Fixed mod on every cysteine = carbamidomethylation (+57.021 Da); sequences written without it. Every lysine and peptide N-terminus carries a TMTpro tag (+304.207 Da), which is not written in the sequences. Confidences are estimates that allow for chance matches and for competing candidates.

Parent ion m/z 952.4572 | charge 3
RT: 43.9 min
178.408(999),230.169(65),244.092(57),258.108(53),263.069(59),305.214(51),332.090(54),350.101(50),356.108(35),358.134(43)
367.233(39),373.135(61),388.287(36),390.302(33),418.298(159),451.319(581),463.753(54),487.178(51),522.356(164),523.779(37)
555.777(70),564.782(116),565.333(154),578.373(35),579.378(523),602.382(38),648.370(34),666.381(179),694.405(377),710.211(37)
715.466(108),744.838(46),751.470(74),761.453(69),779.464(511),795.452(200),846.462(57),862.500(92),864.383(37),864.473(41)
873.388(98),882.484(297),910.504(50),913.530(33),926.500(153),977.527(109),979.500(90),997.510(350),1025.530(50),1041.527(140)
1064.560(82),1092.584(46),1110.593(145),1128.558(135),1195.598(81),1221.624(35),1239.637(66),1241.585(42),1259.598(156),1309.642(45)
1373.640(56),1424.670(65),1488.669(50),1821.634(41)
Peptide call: LM(ox)TIM(ox)DSMNDQELDSTDGAK [99%]
Modified residues: oxidation on M2 and oxidation on M5
Elemental formula: C104[13C]14H197N25[15N]4O45S3
Monoisotopic mass: 2854.3532 Da
Mass error: -1.2 ppm
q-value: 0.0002
Organism: Homo sapiens
What each peak is: DQ internal at 244.092 | QE internal at 258.108 | M(ox)D internal at 263.069 | intact tag at 305.214 | M(ox)DS-H2O internal at 332.090 | M(ox)DS internal at 350.101 | NDQ internal at 358.134 | DQE internal at 373.135 | a1 at 390.302 | b1 at 418.298 | y1 at 451.319 | NDQE internal at 487.178 | y2 at 522.356 | b2 at 565.333 | y3 at 579.378 | b3-CH4SO at 602.382 | b3-H2O at 648.370 | b3 at 666.381 | y4 at 694.405 | b4-CH4SO at 715.466 | a4 at 751.470 | b4-H2O at 761.453 | b4 at 779.464 | y5 at 795.452 | b5-CH4SO at 862.500 | y6-H2O at 864.473 | y6 at 882.484 | b5 at 926.500 | b6-CH4SO at 977.527 | y7-H2O at 979.500 | y7 at 997.510 | b6 at 1041.527 | b7-CH4SO at 1064.560 | y8-H2O at 1092.584 | y8 at 1110.593 | b7 at 1128.558 | b8-CH4SO at 1195.598 | y9-H2O at 1221.624 | y9 at 1239.637 | b8-H2O at 1241.585 | b8 at 1259.598 | b9-CH4SO at 1309.642 | b9 at 1373.640 | b10-CH4SO at 1424.670 | b10 at 1488.669

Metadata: The sample was prepared from Homo sapiens. Digestion protease: trypsin. The instrument was Orbitrap Fusion Lumos, and the fragmentation method was HCD.